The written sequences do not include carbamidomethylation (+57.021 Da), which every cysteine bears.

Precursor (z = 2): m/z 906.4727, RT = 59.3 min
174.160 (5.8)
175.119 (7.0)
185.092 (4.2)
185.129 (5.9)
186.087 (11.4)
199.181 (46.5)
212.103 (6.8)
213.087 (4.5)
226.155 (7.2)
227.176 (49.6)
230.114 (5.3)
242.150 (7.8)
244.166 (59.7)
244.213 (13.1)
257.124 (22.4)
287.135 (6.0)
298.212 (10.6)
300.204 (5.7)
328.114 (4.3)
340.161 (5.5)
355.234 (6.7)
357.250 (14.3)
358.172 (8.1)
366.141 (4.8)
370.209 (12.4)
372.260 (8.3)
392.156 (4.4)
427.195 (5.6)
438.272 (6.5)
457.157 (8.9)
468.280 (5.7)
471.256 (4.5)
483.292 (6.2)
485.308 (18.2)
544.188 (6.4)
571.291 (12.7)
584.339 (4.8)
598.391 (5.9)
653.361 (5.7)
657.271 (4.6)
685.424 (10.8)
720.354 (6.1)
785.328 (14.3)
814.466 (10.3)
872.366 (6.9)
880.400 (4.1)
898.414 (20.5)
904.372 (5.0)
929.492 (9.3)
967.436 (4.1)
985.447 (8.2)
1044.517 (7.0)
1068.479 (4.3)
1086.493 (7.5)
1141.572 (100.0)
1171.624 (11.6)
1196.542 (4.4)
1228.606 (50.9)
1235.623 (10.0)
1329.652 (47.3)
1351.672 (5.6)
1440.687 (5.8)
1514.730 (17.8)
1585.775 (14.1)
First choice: LLAGQTSPDDESIQLPK (0.99)
Mods: none; Monoisotopic mass: 1810.9313 Da; Precursor error: -0.2 ppm; Intensity explained: 79%; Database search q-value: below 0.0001; Source protein: RNAseL inhibitor-like protein, putative (EHI_156200, B1N3P0); Residues: 441-457; Protein's organism: Entamoeba histolytica; Observed mass: 1810.931 Da
Marked peaks: {"185.092": "int(SP)", "185.129": "int(LA)", "186.087": "int(GQ)", "199.181": "a2", "212.103": "int(QT-H2O)", "213.087": "int(PD)", "226.155": "y2-H2O", "227.176": "b2", "230.114": "int(QT)", "242.150": "int(IQ)", "244.166": "y2", "257.124": "int(AGQ)", "287.135": "int(GQT)", "298.212": "b3", "328.114": "int(PDD)", "355.234": "b4", "357.250": "y3", "358.172": "int(AGQT)", "370.209": "int(LAGQ)", "457.157": "int(PDDE)", "468.280": "y4-NH3", "483.292": "b5", "485.308": "y4", "544.188": "int(PDDES)", "571.291": "y10++", "584.339": "b6", "598.391": "y5", "653.361": "b7-H2O", "657.271": "int(PDDESI)", "685.424": "y6", "720.354": "y13-H2O++", "814.466": "y7", "929.492": "y8", "1044.517": "y9", "1141.572": "y10", "1196.542": "b12-H2O", "1228.606": "y11", "1329.652": "y12", "1440.687": "y13-NH3", "1514.730": "y14", "1585.775": "y15"}

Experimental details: Origin (species): Entamoeba histolytica HM-1:IMSS. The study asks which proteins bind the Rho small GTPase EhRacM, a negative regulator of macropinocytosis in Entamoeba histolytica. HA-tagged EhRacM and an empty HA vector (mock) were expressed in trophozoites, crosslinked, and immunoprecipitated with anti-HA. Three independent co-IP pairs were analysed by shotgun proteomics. Conditions of this sample: strain: HM-1:IMSS; material: trophozoites; genotype: empty vector (pEhEx-HA mock); treatment: DSP crosslinking; medium: BIS medium; extract: anti-HA co-immunoprecipitation eluate. Digestion: trypsin. Which instrument? Orbitrap Fusion Lumos.